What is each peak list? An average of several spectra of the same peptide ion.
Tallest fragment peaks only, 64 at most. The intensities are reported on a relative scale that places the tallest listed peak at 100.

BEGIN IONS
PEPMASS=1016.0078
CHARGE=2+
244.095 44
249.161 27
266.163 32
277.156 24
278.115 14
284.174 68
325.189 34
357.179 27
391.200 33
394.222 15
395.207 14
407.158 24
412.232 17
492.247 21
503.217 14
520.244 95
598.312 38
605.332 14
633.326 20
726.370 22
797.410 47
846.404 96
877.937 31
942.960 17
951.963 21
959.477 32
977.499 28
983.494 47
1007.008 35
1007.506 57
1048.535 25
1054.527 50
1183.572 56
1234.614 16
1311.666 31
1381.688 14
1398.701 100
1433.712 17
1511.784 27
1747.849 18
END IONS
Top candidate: IYNEISKEAWAQWQHK (99%)
Elemental formula: C94H135N25O26
Monoisotopic mass: 2030.0010 Da
Explained intensity: 88%
Bond coverage: 15 of 15
Organism: Escherichia coli
Marked peaks: 244.095 internal-NE; 249.161 a2; 266.163 y2-H2O; 277.156 b2; 278.115 internal-YN; 284.174 y2; 357.179 internal-NEI; 391.200 b3; 394.222 y3-H2O; 395.207 y3-NH3; 407.158 internal-YNE; 412.232 y3; 492.247 a4; 503.217 b4-NH3; 520.244 b4; 598.312 y4; 605.332 a5; 633.326 b5; 726.370 y5; 797.410 y6; 877.937 y14++; 942.960 b15++; 959.477 y15++; 977.499 b8; 983.494 y7; 1007.008 precursor-H2O++; 1007.506 precursor-NH3++; 1048.535 b9; 1054.527 y8; 1183.572 y9; 1234.614 b10; 1311.666 y10; 1398.701 y11; 1433.712 b12; 1511.784 y12; 1747.849 b14

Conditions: Sample: Escherichia coli. Tandem mass spectra were obtained by HCD.